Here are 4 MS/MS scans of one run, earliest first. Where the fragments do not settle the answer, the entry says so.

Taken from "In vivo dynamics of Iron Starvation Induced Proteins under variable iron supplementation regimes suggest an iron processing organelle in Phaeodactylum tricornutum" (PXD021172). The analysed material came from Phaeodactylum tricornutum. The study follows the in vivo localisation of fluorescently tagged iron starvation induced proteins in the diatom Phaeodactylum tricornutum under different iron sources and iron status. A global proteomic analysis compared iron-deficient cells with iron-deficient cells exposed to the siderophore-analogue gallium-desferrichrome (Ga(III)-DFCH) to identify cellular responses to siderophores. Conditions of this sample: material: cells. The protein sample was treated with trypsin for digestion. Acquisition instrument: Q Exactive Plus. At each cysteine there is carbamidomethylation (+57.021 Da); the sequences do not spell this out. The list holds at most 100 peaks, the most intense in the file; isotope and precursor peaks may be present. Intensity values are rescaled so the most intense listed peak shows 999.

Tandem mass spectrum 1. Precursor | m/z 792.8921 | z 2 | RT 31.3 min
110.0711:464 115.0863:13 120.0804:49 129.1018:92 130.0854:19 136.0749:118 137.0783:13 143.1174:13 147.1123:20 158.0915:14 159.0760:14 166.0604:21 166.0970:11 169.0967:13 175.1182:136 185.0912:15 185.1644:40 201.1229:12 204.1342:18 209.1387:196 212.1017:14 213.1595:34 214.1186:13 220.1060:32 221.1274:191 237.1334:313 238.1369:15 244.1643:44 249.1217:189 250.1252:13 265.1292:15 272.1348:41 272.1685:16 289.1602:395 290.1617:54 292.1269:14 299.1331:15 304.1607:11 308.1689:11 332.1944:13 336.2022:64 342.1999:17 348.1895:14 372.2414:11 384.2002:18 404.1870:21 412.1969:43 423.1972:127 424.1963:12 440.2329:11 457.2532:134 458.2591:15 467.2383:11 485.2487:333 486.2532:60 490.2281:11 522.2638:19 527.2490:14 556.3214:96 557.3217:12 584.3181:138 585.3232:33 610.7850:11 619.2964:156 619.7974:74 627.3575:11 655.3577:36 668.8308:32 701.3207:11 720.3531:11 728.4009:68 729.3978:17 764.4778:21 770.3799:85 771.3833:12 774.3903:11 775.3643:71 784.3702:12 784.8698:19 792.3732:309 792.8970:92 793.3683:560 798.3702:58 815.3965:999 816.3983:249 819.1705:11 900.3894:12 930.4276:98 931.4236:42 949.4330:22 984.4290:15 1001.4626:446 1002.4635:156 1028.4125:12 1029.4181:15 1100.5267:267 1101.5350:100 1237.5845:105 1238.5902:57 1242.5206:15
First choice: unidentified

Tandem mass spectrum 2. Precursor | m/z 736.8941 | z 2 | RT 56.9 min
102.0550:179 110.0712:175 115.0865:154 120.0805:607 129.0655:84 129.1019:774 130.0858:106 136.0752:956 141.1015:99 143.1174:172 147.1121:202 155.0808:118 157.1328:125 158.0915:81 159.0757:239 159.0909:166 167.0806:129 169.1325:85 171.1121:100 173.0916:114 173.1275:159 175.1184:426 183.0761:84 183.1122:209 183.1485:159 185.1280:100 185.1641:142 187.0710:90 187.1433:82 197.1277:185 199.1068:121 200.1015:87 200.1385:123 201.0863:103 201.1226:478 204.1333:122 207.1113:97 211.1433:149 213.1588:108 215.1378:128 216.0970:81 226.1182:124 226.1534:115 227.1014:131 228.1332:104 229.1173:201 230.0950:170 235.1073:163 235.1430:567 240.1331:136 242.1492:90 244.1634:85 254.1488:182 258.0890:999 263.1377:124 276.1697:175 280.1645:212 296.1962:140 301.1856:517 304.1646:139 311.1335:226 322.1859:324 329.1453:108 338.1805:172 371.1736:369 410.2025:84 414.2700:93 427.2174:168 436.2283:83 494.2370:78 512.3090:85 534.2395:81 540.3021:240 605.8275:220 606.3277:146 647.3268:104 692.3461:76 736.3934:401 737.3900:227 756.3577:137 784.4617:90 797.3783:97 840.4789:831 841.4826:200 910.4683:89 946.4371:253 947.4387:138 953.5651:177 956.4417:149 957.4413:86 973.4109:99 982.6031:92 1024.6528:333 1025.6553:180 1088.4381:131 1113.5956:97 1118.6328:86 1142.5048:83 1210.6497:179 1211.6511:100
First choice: unidentified

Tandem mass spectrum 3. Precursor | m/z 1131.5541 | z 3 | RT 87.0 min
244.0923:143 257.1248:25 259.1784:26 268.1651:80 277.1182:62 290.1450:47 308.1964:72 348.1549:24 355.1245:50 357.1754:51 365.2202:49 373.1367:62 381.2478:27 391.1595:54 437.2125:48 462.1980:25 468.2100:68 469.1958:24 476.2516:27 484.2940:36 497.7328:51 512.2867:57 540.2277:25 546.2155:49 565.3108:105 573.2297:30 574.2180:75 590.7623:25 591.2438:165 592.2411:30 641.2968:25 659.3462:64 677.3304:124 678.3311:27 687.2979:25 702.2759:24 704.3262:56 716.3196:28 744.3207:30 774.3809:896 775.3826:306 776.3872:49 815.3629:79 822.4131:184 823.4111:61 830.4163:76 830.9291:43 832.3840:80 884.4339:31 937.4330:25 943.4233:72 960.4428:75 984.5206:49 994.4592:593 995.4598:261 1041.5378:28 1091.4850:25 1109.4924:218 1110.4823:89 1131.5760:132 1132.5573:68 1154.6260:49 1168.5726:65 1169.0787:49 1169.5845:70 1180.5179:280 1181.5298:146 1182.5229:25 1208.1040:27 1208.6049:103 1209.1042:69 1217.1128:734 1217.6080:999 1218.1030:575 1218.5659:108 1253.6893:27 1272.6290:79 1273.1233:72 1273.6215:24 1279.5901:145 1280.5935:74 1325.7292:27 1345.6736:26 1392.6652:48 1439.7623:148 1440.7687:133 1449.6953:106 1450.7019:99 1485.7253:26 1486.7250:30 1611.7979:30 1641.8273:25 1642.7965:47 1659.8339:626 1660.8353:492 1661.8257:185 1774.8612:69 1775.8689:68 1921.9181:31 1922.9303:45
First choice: no peptide assigned

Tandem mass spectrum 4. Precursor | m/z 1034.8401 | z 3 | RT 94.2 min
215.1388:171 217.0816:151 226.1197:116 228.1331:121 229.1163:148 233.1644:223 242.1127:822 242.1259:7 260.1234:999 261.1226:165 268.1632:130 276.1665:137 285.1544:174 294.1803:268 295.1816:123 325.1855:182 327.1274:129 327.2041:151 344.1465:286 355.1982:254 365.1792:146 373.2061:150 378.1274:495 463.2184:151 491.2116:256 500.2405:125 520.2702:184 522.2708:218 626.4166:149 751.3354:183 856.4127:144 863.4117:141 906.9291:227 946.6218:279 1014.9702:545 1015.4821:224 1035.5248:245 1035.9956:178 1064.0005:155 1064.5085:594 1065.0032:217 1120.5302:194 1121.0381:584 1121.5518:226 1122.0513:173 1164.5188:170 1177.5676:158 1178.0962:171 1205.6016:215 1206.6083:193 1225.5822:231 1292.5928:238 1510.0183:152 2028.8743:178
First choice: unassigned